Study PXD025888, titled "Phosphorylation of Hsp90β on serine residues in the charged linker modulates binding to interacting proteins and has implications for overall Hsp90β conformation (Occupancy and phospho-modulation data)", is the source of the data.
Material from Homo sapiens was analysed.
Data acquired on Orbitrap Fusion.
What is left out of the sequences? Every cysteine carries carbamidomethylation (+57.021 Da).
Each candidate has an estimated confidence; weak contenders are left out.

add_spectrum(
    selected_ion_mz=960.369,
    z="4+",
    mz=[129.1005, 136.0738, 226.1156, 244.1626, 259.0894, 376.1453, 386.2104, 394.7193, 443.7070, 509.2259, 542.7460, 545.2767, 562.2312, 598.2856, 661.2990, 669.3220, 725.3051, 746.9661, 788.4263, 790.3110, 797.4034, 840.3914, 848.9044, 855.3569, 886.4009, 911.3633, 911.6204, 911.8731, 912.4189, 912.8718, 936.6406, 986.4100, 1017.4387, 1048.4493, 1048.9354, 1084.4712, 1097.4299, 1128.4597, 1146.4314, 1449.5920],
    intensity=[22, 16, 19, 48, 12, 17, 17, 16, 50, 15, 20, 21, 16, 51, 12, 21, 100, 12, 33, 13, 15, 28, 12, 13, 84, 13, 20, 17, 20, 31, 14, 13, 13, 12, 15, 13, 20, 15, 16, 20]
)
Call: TRQPDAKDGDSYDPYDFS[+79.9663]DT[+79.9663]EEEMPQVHT[+79.9663]PK
Match confidence: high, 98%
PTMs: phosphorylation on S18, phosphorylation on T20 and phosphorylation on T29
Chemical formula: C153H227N40O68P3S
Intensity explained: 77%
Protein's organism: Homo sapiens
Observed mass: 3837.447 Da
Assignments: {"129.10": "y1-H2O", "136.07": "Y immonium", "226.12": "int QP", "244.16": "y2", "259.09": "int EE", "376.15": "int YDP", "386.21": "b3", "394.72": "y7-H3PO4++", "443.71": "y7++", "509.23": "y8++", "542.75": "b10++", "562.23": "y4", "598.29": "b5", "661.30": "y5", "669.32": "b6", "725.31": "b13++", "788.43": "y7-H3PO4", "797.40": "b7", "855.36": "b15++", "886.40": "y7", "912.87": "b16++", "986.41": "b17++", "1017.44": "y8", "1084.47": "b10", "1128.46": "y9-H2O", "1146.43": "y18-H3PO4++", "1449.59": "b13"}